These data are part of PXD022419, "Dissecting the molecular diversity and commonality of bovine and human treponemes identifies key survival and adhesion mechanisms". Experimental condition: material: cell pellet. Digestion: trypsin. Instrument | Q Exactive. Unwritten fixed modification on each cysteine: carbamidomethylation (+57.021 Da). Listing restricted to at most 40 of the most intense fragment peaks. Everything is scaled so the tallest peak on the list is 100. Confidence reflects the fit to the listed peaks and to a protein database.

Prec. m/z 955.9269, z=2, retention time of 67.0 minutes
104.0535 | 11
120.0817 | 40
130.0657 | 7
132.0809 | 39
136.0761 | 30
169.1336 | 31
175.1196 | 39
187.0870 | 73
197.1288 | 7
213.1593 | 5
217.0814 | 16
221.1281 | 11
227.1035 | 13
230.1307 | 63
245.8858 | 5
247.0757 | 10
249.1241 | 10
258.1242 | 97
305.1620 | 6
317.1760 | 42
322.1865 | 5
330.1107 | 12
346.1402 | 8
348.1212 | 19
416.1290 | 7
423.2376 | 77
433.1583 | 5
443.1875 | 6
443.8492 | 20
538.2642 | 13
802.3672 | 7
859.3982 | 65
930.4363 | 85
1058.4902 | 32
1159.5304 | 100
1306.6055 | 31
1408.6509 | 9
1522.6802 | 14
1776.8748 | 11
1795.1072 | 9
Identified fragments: 175.1196: y(1); 322.1865: y(2); 423.2376: y(3); 538.2642: y(4); 802.3672: y(6); 859.3982: y(7); 930.4363: y(8); 1058.4902: y(9); 1159.5304: y(10); 1306.6055: y(11); 1522.6802: y(13); 258.1242: b(2); 305.1620: y(2)-17; 230.1307: a(2); 217.0814: int. DT; 221.1281: int. TF-28; 247.0757: int. MD; 249.1241: int. TF; 330.1107: int. MDT-18; 348.1212: int. MDT; 104.0535: imm(M); 120.0817: imm(F); 136.0761: imm(Y)
Peptide candidates:
* AWMDTFTQAGYTDTFR, 0.99
Mods: none
Theoretical neutral mass: 1909.8305 Da
Error: +4.6 ppm
Share of listed intensity explained: 73%
Bond coverage: 12 of 15
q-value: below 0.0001
Measured neutral mass: 1909.839 Da